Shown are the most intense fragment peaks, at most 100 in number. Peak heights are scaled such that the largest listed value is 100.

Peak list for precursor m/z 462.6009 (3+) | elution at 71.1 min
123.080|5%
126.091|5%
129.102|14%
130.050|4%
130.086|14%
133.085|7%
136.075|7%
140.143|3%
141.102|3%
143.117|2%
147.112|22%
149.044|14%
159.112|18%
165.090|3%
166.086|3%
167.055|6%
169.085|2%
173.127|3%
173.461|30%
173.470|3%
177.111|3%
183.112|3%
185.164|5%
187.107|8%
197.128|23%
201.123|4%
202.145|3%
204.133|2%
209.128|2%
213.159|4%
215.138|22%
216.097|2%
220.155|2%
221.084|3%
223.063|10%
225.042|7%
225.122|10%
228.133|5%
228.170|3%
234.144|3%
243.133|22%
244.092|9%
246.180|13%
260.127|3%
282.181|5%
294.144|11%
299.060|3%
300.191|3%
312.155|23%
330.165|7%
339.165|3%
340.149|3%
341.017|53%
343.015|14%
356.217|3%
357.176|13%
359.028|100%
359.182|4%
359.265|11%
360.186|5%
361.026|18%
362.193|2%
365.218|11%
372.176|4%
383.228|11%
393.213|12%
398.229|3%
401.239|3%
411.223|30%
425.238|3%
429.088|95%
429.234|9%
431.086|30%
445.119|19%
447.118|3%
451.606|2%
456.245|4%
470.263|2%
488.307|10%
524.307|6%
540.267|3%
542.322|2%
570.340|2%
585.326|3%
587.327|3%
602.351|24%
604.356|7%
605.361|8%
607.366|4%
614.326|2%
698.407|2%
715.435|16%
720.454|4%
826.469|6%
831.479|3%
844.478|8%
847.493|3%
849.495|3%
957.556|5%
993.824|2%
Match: ELSVLELNELVK
Chance of being right: 0.99
Next best: none in contention
Modifications: none
Calculated mass: 1384.7813 Da
Backbone bonds with an ion: 10 of 11
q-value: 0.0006
Measured neutral mass: 1384.781 Da
Order taken from the database: E1-L2
Annotation: 147.112 (y1) | 246.180 (y2) | 359.265 (y3) | 488.307 (y4) | 602.351 (y5) | 715.435 (y6) | 844.478 (y7) | 957.556 (y8) | 243.133 (b2) | 330.165 (b3) | 429.234 (b4) | 542.322 (b5) | 129.102 (y1-H2O) | 130.086 (y1-NH3) | 228.170 (y2-H2O) | 585.326 (y5-NH3) | 698.407 (y6-NH3) | 826.469 (y7-H2O) | 225.122 (b2-H2O) | 312.155 (b3-H2O) | 411.223 (b4-H2O) | 524.307 (b5-H2O) | 215.138 (a2) | 401.239 (a4) | 282.181 (int(LSV-H2O)) | 300.191 (int(LSV)) | 339.165 (int(ELN-H2O)) | 356.217 (int(LEL)) | 357.176 (int(ELN)) | 456.245 (int(NELV)) | 470.263 (int(LELN))

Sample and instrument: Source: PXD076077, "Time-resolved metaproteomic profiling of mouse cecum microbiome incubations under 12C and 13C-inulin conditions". Proteins were subjected to digestion with trypsin. The mass spectrometer used was Orbitrap Fusion, with HCD as the fragmentation method.